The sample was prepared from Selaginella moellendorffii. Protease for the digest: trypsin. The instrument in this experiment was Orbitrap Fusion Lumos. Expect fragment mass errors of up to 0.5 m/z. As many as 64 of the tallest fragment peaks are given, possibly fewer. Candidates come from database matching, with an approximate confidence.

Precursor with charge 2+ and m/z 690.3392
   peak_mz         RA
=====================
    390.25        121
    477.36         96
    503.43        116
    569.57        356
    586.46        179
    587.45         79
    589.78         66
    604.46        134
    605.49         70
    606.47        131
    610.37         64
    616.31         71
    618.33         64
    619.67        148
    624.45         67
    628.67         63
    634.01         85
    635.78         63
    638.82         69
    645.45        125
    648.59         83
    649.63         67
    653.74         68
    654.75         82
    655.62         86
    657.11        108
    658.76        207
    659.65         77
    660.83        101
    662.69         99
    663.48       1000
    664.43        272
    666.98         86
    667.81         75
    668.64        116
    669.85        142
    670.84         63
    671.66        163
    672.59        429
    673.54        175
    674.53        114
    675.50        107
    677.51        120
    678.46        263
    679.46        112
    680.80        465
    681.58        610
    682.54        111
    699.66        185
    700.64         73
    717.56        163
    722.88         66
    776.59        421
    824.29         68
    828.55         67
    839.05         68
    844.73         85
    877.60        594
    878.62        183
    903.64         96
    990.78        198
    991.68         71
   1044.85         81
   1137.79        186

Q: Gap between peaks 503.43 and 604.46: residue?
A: Observed 101.03, residue mass 101.05, matched to threonine (T).

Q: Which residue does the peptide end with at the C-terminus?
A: Lysine, i.e. K.

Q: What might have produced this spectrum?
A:
1. LEM[+15.9949]ITIGEGGSEK, 0.99

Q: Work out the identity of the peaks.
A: 663.48 -> y7 | 681.58 -> precursor-H2O++ | 877.60 -> y9 | 776.59 -> y8 | 569.57 -> y11++ | 664.43 -> y7 13C | 990.78 -> y10 | 1137.79 -> y11 | 878.62 -> y9 13C | 586.46 -> b5-H2O | 717.56 -> b6 | 604.46 -> b5 | 606.47 -> y6 | 645.45 -> y7-H2O | 390.25 -> b3 | 503.43 -> b4 | 477.36 -> y5 | 903.64 -> b8 | 634.01 -> y12++ | 991.68 -> y10 13C | 605.49 -> b5 13C

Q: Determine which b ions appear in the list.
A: b3, b4, b5, b6 and b8.

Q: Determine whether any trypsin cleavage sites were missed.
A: Zero.